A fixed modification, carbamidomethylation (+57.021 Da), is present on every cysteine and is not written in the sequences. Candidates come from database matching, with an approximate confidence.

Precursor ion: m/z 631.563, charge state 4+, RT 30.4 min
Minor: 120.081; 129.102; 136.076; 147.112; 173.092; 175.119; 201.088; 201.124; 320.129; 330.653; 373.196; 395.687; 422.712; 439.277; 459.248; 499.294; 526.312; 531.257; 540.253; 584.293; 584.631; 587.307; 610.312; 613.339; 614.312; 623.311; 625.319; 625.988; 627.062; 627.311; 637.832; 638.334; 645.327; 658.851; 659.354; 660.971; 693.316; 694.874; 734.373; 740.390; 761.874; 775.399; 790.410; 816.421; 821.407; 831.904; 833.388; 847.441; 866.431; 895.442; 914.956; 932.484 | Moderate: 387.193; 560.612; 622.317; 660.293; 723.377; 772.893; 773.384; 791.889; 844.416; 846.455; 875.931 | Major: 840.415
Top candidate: ARSSEELAPPRPPGPCSFQHFR - 99%
Modified residues: only the fixed ones; Intensity explained: 67%; Bonds covered: 12 of 21; Measured neutral mass: 2522.223 Da
Identified fragments: immonium F 120.081; y1 175.119; b6++ 330.653; b7++ 387.193; b8++ 422.712; y3 459.248; b5 531.257; y14+++ 560.612; y15+++ 584.293; y15+++ isotope 584.631; y4 587.307; p-H2O++++ 627.062; p-NH3++++ 627.311; b12-NH3++ 637.832; b12-NH3++ isotope 638.334; b6 660.293; b13++ 694.874; b14++ 723.377; y5 734.373; b7 773.384; y13++ 791.889; a8 816.421; y6 821.407; y14-NH3++ 831.904; y14++ 840.415; b8 844.416; y15++ 875.931; b17++ 895.442; y16++ 932.484

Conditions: Conditions of this sample: run type: standard. Fragmentation | HCD. Material: synthetic peptides.